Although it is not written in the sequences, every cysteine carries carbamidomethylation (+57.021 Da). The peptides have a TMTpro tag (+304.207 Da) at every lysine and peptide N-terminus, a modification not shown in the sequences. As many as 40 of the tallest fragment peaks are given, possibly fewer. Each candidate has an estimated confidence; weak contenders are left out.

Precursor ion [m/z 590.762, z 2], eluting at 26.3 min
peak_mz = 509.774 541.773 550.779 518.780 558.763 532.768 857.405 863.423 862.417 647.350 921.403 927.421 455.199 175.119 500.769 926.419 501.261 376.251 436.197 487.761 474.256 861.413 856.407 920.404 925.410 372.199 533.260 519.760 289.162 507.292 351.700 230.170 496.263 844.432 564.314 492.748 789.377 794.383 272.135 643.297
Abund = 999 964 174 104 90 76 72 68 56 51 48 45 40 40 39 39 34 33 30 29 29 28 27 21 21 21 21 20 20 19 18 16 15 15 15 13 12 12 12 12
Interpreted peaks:
m/z 175.119: y1+ +R
m/z 289.162: y2+ +N
m/z 436.197: y3+ +M(ox)
m/z 376.251: b1+ +A
m/z 507.292: b2+ +M
m/z 564.314: b3+ +G
m/z 272.135: y2-NH3+
m/z 372.199: y3-CH4SO+
m/z 647.350: b4-H3PO4+
m/z 794.383: b5-H3PO4+
m/z 541.773: parent-H3PO4++
m/z 558.763: parent-CH4SO++
Peptide call: AMGT(ph)M(ox)NR - near certain, 99%
Molecular formula: C37[13C]7H79N12[15N]2O17PS2
Monoisotopic mass: 1179.5102 Da
Explained intensity: 38%
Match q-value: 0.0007
Species: Homo sapiens
Measured neutral mass: 1179.509 Da

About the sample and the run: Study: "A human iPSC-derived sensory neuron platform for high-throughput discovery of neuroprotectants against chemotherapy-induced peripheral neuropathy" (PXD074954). The biological source of the sample is Homo sapiens. Recorded for this sample: run type: fraction series; extract: Fe-NTA phosphopeptide enrichment; fraction: 14. The protease here was trypsin. MS/MS on Orbitrap Ascend, fragmentation by HCD.